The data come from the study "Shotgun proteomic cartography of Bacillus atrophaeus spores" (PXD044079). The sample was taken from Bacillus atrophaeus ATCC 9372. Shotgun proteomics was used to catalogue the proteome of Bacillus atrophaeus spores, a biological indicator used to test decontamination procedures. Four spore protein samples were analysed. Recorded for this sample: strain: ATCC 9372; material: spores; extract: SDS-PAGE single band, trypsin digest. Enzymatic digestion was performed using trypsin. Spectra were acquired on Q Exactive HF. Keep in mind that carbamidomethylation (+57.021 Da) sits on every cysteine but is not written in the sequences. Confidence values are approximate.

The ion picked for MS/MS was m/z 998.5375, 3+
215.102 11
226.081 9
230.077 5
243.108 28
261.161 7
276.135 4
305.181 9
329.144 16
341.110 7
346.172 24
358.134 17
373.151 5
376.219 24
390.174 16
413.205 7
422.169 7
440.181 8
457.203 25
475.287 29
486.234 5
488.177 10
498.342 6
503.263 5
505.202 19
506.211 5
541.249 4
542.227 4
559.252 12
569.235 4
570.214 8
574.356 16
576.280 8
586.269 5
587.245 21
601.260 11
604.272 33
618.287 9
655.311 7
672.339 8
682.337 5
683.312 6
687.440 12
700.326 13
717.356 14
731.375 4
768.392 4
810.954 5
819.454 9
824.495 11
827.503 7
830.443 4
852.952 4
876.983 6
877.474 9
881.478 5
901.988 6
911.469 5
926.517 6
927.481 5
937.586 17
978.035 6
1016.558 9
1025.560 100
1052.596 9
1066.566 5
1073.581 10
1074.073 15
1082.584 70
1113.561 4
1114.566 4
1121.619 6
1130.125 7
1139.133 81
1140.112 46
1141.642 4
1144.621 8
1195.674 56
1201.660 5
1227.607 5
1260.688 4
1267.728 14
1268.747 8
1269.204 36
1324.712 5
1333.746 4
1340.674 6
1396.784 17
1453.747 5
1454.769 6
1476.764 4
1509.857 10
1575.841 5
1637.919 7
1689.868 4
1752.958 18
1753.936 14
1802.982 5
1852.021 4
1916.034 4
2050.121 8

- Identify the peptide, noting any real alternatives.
  VDNQFIINPTVDQLEKSDIHLVVAGTK
Estimated probability: 99%

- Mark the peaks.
  1025.560 y19^2, 1139.133 y21^2, 1082.584 y20^2, 1195.674 y22^2, 1269.204 y23^2, 604.272 b5, 475.287 y5, 243.108 int. NQ, 457.203 b4, 376.219 y4, 587.245 b5-17, 505.202 int. DNQF, 1752.958 y16, 358.134 int. DNQ, 937.586 y9, 1396.784 y13, 574.356 y6, 329.144 b3, 390.174 int. NQF, 1074.073 y20-17^2, 1267.728 y12, 717.356 b6, 700.326 b6-17, 687.440 y7, 824.495 y8, 215.102 b2, 1073.581 y20-18^2, 1509.857 y14, 819.454 y15^2, 305.181 y3, 1052.596 y10, 1016.558 y19-18^2, 440.181 b4-17, 576.280 a5, 2050.121 y19, 1637.919 y15, 261.161 int. FI, 413.205 int. PTVD, 1130.125 y21-18^2, 876.983 y16^2, 926.517 y17^2, 1121.619 y11-18, 586.269 b5-18, 810.954 y15-17^2, 230.077 int. DN, 503.263 int. NQFI, 1324.712 y24-17^2, 830.443 b7, 1260.688 y23-17^2, 276.135 int. QF, 1852.021 y17

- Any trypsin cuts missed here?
  Yes, 1: after K16.

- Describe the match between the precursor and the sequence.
  With a calculated m/z of 998.5363, the error comes to +1.2 ppm.

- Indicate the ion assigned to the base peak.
  Ion y19^2 is the peak at m/z 1025.560: the last 19 residues (PTVDQLEKSDIHLVVAGTK), charge 2+.